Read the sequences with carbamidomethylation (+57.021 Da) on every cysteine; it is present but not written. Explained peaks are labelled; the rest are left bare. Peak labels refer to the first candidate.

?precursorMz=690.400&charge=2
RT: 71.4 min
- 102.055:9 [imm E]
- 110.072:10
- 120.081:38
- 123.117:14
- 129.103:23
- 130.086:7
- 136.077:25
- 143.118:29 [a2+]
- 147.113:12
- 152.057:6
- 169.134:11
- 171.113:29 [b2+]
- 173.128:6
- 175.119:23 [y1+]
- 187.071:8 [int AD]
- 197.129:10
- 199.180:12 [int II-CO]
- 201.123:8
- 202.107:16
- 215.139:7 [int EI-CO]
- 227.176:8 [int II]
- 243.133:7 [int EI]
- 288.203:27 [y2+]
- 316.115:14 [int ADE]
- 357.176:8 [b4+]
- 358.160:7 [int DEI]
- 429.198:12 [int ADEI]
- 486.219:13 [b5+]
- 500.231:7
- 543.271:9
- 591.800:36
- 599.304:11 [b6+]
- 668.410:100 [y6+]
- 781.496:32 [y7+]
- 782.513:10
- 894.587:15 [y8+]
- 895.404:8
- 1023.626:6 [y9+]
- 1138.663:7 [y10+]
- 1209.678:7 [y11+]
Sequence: AVADEIIPPSVLR
Reliability: 0.99
Modifications: none
Monoisotopic mass: 1378.7820 Da
Share of listed intensity explained: 60%
Backbone bonds with an ion: 8 of 12
Species: Ectocarpus siliculosus
Observed mass: 1378.785 Da
Residues the ladder does not order: A1-V2, P8-V11

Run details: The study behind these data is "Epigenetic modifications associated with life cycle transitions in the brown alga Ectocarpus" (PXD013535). Sample origin: Ectocarpus siliculosus. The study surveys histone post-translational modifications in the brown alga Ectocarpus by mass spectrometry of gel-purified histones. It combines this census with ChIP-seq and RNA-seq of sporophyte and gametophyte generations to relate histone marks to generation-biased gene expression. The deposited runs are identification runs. Sample conditions: strain: Ec32; material: histones from isolated nuclei; extract: acid-extracted histones, SDS-PAGE gel band, protease digest. Proteins were cut into peptides with trypsin. Instrument: Q Exactive HF-X (fragmentation by HCD).